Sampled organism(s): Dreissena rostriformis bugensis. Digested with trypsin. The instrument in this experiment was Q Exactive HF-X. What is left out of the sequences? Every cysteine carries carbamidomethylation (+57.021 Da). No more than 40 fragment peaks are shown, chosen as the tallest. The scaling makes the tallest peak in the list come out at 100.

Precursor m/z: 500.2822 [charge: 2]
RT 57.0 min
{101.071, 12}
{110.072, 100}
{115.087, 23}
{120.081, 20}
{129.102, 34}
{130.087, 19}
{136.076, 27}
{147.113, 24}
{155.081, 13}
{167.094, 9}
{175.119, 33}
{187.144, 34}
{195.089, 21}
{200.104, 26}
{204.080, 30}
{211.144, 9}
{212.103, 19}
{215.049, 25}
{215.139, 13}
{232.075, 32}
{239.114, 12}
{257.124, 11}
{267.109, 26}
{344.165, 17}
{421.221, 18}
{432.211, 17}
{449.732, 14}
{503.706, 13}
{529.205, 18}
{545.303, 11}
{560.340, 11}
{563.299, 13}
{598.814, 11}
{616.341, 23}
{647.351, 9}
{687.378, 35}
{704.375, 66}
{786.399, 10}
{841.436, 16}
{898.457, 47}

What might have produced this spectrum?
GAALAAAVAER
Probability: 99%
Other possibilities: none

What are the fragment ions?
175.119 y1+, 545.303 y5+, 616.341 y6+, 687.378 y7+, 200.104 b3+, 101.071 a2+

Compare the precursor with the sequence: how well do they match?
The calculated m/z comes out at 500.2827, for an error of -1.0 ppm.